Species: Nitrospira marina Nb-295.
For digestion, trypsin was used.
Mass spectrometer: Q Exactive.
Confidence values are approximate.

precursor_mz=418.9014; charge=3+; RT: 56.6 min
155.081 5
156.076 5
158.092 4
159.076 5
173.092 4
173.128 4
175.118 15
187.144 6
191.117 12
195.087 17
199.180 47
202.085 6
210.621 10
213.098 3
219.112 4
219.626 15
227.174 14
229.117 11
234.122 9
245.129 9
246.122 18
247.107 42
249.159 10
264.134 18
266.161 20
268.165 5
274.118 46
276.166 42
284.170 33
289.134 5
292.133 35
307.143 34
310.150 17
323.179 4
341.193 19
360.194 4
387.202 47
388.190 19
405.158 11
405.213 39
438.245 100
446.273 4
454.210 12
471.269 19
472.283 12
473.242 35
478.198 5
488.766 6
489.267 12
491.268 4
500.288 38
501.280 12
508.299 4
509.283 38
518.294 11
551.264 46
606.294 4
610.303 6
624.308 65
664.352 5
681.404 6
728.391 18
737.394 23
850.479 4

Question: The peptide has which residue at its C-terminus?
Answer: Residue: lysine (K).

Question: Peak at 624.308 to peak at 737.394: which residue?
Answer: Difference 113.086, in line with leucine or isoleucine (L/I) (residue mass 113.084).

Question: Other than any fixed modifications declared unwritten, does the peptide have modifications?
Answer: No, none to report.

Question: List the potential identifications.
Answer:
1. QYIIIDAPGHK (prob. 0.99)

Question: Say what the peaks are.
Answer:
155.081	internal-PG
195.087	internal-GH
199.180	internal-II-CO
219.626	y4 2+
227.174	internal-II
229.117	internal-ID
264.134	a2
266.161	y2-H2O
274.118	b2-H2O
284.170	y2
292.133	b2
341.193	y3
360.194	y7-H2O 2+
387.202	b3-H2O
388.190	b3-NH3
405.213	b3
438.245	y4
500.288	b4-H2O
509.283	y5
518.294	b4
606.294	y6-H2O
624.308	y6
728.391	b6-H2O
737.394	y7
850.479	y8